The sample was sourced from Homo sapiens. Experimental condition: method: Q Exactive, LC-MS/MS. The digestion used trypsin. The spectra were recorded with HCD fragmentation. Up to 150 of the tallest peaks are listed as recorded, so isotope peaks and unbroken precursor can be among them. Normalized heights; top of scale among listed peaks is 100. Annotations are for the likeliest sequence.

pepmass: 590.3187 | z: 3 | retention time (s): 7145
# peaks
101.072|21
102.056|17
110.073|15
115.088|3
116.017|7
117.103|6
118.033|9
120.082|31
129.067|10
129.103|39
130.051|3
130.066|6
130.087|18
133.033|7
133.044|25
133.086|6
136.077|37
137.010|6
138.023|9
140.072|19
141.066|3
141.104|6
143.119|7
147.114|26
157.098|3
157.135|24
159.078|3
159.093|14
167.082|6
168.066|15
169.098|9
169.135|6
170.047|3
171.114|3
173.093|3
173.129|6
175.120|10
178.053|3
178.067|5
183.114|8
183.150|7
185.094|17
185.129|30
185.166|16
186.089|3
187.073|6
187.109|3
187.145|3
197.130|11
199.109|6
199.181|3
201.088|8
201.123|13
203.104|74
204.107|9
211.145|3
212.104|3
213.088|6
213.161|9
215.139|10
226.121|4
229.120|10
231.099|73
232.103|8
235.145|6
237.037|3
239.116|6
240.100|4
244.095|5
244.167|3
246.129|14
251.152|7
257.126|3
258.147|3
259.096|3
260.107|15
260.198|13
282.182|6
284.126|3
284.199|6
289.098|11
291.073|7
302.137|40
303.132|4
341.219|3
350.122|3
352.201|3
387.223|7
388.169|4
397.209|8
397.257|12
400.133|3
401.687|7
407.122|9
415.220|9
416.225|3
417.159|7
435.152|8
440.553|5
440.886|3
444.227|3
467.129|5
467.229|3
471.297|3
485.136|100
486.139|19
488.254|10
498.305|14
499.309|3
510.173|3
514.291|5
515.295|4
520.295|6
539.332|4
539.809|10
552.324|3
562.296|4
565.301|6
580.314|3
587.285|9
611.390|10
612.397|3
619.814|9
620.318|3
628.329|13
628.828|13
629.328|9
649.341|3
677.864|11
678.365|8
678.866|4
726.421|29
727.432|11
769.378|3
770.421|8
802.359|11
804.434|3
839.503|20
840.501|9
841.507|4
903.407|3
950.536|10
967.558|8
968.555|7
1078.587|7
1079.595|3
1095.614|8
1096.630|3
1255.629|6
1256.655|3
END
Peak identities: 101.072 [immonium Q]; 110.073 [immonium H]; 129.103 [y1-H2O]; 130.087 [y1-NH3]; 133.044 [immonium C(cam)]; 147.114 [y1]; 203.104 [a2]; 204.107 [a2 isotope]; 213.088 [b2-H2O]; 231.099 [b2]; 232.103 [b2 isotope]; 260.198 [y2]; 284.126 [b3-H2O]; 284.199 [internal AIV]; 302.137 [b3]; 352.201 [internal LTH]; 387.223 [a4]; 388.169 [internal VC(cam)Q]; 397.209 [b4-H2O]; 397.257 [y3]; 415.220 [b4]; 416.225 [b4 isotope]; 417.159 [internal C(cam)QQ]; 444.227 [internal AIVC(cam)]; 467.229 [internal DLTH]; 498.305 [y4]; 499.309 [y4 isotope]; 514.291 [b5]; 515.295 [b5 isotope]; 611.390 [y5]; 612.397 [y5 isotope]; 619.814 [y10-NH3++]; 620.318 [y10-NH3++ isotope]; 628.329 [y10++]; 628.828 [y10++ isotope]; 629.328 [y10++ 2nd isotope]; 677.864 [y11++]; 678.365 [y11++ isotope]; 678.866 [y11++ 2nd isotope]; 726.421 [y6]; 839.503 [y7]; 840.501 [y7 isotope]; 841.507 [y7 2nd isotope]; 950.536 [y8-NH3]; 967.558 [y8]; 968.555 [y8 isotope]; 1078.587 [y9-NH3]; 1079.595 [y9-NH3 isotope]; 1095.614 [y9]
Match: TQ(deam)AIVC(cam)QQLDLTHLK (firm)
Modified residues: deamidation on Q2 and carbamidomethylation on C6
Chemical formula: C76H129N21O25S
Protein: ATP-binding cassette sub-family E member 1 (ABCE1, P61221)
Position in protein: 196-210
Protein's organism: Homo sapiens
Measured neutral mass: 1767.934 Da
Order taken from the database: T1-Q2